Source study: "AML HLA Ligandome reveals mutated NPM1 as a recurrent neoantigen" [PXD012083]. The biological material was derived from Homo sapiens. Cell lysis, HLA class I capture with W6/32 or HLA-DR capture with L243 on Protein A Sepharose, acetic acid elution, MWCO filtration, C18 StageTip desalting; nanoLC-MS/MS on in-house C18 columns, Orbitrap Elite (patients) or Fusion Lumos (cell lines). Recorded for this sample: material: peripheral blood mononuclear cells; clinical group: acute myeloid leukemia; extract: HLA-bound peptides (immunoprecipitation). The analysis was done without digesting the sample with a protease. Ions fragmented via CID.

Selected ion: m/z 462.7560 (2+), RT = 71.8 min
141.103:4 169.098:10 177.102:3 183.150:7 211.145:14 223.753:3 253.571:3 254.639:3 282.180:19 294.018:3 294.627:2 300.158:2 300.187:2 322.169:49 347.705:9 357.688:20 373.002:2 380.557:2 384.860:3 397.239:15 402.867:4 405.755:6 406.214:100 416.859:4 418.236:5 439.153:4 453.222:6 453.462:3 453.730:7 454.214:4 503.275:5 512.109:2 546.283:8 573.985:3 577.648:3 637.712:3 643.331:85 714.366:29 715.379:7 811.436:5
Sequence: IPAPGGRWA, 0.99
Formula: C43H65N13O10
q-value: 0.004
Protein: Putative phospholipase B-like 2 (PLBD2, Q8NHP8)
Residues: 42-50
Taxon: Homo sapiens
Order taken from the database: G5-W8
Assignments:
406.214	y8^2+
643.331	y6
322.169	y6^2+
714.366	y7
357.688	y7^2+
282.180	b3
211.145	b2
169.098	PA internal
546.283	y5
183.150	a2
811.436	y8
418.236	b8^2+
141.103	PA-CO internal